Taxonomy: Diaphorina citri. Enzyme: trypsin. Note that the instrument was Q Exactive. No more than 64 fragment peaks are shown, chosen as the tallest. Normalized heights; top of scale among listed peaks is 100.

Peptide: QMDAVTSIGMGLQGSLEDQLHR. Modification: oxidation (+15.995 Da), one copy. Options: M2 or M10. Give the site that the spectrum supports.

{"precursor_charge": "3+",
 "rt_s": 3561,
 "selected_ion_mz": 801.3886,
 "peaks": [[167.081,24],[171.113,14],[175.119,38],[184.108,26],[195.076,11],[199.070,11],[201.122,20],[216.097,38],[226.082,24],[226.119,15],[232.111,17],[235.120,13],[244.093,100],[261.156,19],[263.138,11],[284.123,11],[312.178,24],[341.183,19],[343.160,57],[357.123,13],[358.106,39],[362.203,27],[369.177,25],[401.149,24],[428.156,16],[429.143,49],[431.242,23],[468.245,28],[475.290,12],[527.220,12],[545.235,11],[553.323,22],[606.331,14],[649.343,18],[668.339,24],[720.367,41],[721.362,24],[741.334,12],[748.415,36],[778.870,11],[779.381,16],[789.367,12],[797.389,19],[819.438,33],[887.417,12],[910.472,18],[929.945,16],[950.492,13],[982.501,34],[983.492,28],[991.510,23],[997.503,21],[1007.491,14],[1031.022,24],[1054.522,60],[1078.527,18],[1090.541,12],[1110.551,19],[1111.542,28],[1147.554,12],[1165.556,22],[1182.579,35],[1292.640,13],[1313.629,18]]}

M10, not M2, is consistent with b5 at 545.235 and y14++ at 778.870. The position is M10, as in QMDAVTSIGM[+15.9949]GLQGSLEDQLHR.

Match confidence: high
Fragment ions: y9 at 1054.522, b4-NH3 at 429.143, b3-NH3 at 358.106, y1 at 175.119, y10 at 1182.579, y2 at 312.178, y5 at 668.339, y10-NH3 at 1165.556, y4 at 553.323, y8 at 997.503, y6 at 797.389, y7 at 910.472, a2 at 232.111, b4-H2O at 428.156, y6-H2O at 779.381, b3-H2O at 357.123, b5-H2O at 527.220, b5 at 545.235, y14++ at 778.870